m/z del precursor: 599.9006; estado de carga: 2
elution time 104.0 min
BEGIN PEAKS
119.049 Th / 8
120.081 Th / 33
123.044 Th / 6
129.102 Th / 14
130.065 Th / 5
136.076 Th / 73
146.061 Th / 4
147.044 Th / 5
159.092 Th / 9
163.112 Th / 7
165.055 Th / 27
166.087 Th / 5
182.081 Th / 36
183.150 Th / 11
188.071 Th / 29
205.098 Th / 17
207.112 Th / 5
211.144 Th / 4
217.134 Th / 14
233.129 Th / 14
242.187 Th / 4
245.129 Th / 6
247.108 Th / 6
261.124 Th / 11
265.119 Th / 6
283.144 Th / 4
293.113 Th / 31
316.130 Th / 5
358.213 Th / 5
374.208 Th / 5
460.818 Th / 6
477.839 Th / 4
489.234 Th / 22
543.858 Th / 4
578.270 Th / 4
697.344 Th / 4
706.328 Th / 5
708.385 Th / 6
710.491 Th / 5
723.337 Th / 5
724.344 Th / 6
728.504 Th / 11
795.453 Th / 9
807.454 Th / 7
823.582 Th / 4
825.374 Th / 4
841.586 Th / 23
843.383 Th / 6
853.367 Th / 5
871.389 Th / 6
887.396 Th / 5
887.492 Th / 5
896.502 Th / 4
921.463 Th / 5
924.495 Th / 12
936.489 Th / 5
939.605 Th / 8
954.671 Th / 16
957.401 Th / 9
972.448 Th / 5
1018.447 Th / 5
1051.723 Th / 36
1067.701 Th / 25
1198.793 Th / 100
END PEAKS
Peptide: FPLIIKNLKI
Match probability: 99%
Calculated monoisotopic mass: 1197.7849 Da
Precursor error: +1.4 ppm
Bond coverage: 6 of 9
Source protein: T-cell surface glycoprotein CD4 (CD4, P01730)
Taxon: Homo sapiens
Neutral mass: 1197.787 Da
Explained peaks: [(120.081, "imm F"), (217.134, "a2"), (242.187, "y2-H2O"), (245.129, "b2"), (358.213, "b3"), (477.839, "y8++"), (728.504, "y6"), (841.586, "y7"), (939.605, "b8"), (954.671, "y8"), (1051.723, "y9"), (1067.701, "b9"), (1198.793, "precursor")]

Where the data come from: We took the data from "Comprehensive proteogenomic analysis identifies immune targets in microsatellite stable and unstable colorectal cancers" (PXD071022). The sample was prepared from Homo sapiens. Conditions of this sample: material: primary tumor tissue (colon); clinical group: colorectal adenocarcinoma; extract: HLA class I peptides (W6/32 immunoprecipitation). Digestion: none; peptides measured without protease treatment. Measured on Orbitrap Ascend.